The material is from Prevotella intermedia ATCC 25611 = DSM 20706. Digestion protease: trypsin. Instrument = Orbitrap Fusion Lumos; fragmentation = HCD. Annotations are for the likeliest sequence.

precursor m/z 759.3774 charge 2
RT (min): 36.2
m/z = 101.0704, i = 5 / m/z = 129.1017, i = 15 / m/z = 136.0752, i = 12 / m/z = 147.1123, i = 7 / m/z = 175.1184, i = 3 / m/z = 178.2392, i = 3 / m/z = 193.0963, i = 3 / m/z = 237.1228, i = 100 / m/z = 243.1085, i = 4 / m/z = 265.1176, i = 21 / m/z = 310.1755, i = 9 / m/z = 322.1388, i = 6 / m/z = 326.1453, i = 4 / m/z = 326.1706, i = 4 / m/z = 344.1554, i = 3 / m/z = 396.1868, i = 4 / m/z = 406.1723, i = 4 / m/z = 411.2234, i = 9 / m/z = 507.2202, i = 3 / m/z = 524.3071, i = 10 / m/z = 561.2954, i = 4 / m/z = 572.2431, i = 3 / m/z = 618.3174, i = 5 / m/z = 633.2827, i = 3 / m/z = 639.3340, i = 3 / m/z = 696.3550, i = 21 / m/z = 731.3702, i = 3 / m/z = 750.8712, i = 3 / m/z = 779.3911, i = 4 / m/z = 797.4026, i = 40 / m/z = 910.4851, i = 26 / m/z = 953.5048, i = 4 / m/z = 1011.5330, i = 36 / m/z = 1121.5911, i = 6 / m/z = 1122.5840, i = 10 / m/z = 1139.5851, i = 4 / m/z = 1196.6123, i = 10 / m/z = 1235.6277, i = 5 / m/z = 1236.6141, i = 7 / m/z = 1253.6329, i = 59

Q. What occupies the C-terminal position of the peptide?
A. Residue: lysine (K).

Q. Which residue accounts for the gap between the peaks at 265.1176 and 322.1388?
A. Observed 57.0212, residue mass 57.0215, matched to glycine (G).

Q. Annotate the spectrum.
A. 101.0704 (Imm-Q); 129.1017 (y1-H2O); 136.0752 (Imm-Y); 147.1123 (y1); 237.1228 (a2); 243.1085 (internal GGQ); 265.1176 (b2); 310.1755 (y2); 322.1388 (b3); 344.1554 (internal GGQT); 406.1723 (internal YGGQ); 411.2234 (y3); 507.2202 (b5); 524.3071 (y4); 561.2954 (y10-H2O^2); 618.3174 (y12-H2O^2); 639.3340 (y5); 696.3550 (y6); 779.3911 (y7-H2O); 797.4026 (y7); 910.4851 (y8); 1011.5330 (y9); 1121.5911 (y10-H2O); 1139.5851 (y10); 1196.6123 (y11); 1235.6277 (y12-H2O); 1236.6141 (y12-NH3); 1253.6329 (y12)

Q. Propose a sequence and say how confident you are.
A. TYGGQTLTGDLTYK
Estimated probability: 0.99